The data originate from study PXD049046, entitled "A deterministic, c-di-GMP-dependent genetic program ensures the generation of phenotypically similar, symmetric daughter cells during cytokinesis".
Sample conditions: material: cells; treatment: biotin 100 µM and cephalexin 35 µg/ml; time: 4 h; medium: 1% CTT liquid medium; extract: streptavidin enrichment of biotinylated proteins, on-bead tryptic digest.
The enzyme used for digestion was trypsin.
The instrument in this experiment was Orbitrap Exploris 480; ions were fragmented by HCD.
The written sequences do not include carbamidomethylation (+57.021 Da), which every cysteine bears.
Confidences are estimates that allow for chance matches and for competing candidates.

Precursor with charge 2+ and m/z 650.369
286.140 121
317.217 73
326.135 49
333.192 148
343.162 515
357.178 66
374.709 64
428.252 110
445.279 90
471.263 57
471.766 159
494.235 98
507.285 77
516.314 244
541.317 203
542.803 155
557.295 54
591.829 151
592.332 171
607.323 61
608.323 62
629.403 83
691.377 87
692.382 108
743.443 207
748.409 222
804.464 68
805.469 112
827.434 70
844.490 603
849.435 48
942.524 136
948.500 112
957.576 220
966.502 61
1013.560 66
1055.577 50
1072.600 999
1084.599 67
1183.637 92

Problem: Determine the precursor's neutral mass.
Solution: Take the m/z, subtract 1.00728, multiply what remains by 2, and you get 1298.723 Da.

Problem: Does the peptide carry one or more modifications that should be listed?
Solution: No reportable modification.

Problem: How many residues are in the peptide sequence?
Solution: It has 12 residues.

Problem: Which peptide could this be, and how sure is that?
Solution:
* VQDITNIAQAVK | 0.99

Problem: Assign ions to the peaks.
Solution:
mz,ion
1072.600,y10
844.490,y8
343.162,b3
516.314,y5
957.576,y9
743.443,y7
592.332,y11-18^2+ isotope
591.829,y11-18^2+
428.252,y4-17
1183.637,y11-17
445.279,y4
629.403,y6
317.217,y3
357.178,int QDI
966.502,b9-17
557.295,b5
1055.577,y10-17
326.135,b3-17

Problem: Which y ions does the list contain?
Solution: y3, y4, y5, y6, y7, y8, y9 and y10.

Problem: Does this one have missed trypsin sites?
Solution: No site was missed.

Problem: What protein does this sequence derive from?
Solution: Uncharacterized protein (BHS09_37015, A0AAE6KWK9), residues 99 to 110 (not unique: other genes encoding it, 1).